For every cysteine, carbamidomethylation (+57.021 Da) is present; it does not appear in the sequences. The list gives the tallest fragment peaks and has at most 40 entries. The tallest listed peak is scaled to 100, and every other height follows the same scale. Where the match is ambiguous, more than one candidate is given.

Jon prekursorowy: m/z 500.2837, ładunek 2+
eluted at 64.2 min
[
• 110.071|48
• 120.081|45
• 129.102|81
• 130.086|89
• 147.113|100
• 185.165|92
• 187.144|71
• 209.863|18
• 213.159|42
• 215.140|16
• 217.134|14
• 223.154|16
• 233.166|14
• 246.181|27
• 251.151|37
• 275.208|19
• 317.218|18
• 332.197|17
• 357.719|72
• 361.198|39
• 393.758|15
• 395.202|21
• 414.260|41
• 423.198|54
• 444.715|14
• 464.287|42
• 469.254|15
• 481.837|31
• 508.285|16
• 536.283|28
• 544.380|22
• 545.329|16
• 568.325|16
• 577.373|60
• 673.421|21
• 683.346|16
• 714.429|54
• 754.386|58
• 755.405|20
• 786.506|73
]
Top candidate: GDIHIFAVK
Certainty: 0.99
Formula: C47H74N12O12 | Calculated monoisotopic mass: 998.5549 Da | Observed mass: 998.553 Da | Stretches of unproven order: G1-D2
Assigned peaks:
[
• 110.071|48 (imm. H)
• 120.081|45 (imm. F)
• 129.102|81 (y1-H2O)
• 130.086|89 (y1-NH3)
• 147.113|100 (y1)
• 185.165|92 (?)
• 187.144|71 (?)
• 209.863|18 (?)
• 213.159|42 (?)
• 215.140|16 (?)
• 217.134|14 (?)
• 223.154|16 (internal IH-CO)
• 233.166|14 (?)
• 246.181|27 (y2)
• 251.151|37 (internal IH)
• 275.208|19 (?)
• 317.218|18 (y3)
• 332.197|17 (internal IFA)
• 357.719|72 (y6²⁺)
• 361.198|39 (?)
• 393.758|15 (?)
• 395.202|21 (a4)
• 414.260|41 (y7²⁺)
• 423.198|54 (b4)
• 444.715|14 (?)
• 464.287|42 (y4)
• 469.254|15 (internal HIFA)
• 481.837|31 (?)
• 508.285|16 (a5)
• 536.283|28 (b5)
• 544.380|22 (?)
• 545.329|16 (?)
• 568.325|16 (?)
• 577.373|60 (y5)
• 673.421|21 (?)
• 683.346|16 (b6)
• 714.429|54 (y6)
• 754.386|58 (b7)
• 755.405|20 (?)
• 786.506|73 (?)
]

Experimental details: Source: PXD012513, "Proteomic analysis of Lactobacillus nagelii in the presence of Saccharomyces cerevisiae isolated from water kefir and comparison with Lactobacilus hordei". enzyme=trypsin. Peptides were fragmented with HCD and the spectra were recorded on Q Exactive HF.